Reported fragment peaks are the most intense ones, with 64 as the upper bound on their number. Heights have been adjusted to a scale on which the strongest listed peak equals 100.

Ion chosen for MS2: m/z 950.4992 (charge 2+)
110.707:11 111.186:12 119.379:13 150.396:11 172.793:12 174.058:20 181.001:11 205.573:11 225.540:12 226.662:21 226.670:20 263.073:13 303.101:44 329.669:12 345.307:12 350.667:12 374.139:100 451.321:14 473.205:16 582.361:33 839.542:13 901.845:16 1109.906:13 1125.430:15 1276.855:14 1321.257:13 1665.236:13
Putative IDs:
* (ac)-MEAVVNLYQEVMK(tmtpro): 99%
PTMs: acetylation on the N-terminus and a TMTpro tag on K13; Molecular formula: C78[13C]7H139N17[15N]2O25S2; Calculated monoisotopic mass: 1898.9806 Da; Precursor error: +1.7 ppm; Explained intensity: 45%; Bonds covered: 6 of 12; From protein: Very long chain fatty acid elongase 1 (ELOVL1, Q9BW60); Residues: 1-13; Protein's organism: Homo sapiens; Measured neutral mass: 1898.984 Da; Order taken from the database: V5-V11
Peaks accounted for:
- 451.321: y1
- 582.361: y2
- 174.058: b1
- 303.101: b2
- 374.139: b3
- 473.205: b4

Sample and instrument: The origin of the sample is Homo sapiens. Digestion of the proteins employed trypsin. For these measurements the instrument was Orbitrap Exploris 480 and fragmentation was done by HCD.